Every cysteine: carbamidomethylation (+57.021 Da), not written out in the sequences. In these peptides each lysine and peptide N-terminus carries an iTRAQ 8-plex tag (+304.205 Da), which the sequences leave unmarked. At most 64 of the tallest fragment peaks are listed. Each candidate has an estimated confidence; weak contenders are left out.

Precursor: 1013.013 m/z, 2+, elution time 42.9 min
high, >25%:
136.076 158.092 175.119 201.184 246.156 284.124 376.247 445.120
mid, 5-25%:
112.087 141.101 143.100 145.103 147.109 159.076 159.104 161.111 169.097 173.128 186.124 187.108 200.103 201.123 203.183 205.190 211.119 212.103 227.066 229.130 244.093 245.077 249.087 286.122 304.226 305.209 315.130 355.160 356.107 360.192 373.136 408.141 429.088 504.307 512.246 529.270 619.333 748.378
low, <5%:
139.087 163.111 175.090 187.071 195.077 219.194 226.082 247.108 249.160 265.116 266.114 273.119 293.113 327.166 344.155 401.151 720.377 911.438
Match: AQDEYLTVTGNPADAR
Assignment confidence: 99%
PTMs: only the fixed ones
Matched intensity: 66%
Cleavages seen: 8 of 15
Precursor neutral mass: 2024.011 Da
Explained peaks: y(2) at 246.156 | y(1) at 175.119 | internal PAD at 284.124 | Imm-Y at 136.076 | b(1) at 376.247 | y(1)-NH3 at 158.092 | y(2)-NH3 at 229.130 | b(3) at 619.333 | internal PA-CO at 141.101 | internal DE at 245.077 | internal PA at 169.097 | b(4) at 748.378 | internal PADA at 355.160 | Imm-R-NH3 at 112.087 | internal QD at 244.093 | internal QDE at 373.136 | internal TV-CO at 173.128 | b(2) at 504.307 | internal TG at 159.076 | y(5)-NH3 at 512.246 | internal DE-H2O at 227.066 | cleaved tag at 305.209 | internal TV at 201.123 | internal DEY at 408.141 | y(5) at 529.270 | internal NP at 212.103 | internal EY at 293.113 | internal AD at 187.071 | internal EY-CO at 265.116 | y(3)-NH3 at 344.155 | internal TGN at 273.119 | a(4) at 720.377 | b(5) at 911.438

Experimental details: In terms of species, the sample is from Rattus rattus. The sample: material: INS-1E insulinoma cells; strain: INS-1E. The protease used was trypsin. Measured on LTQ Orbitrap Velos (HCD).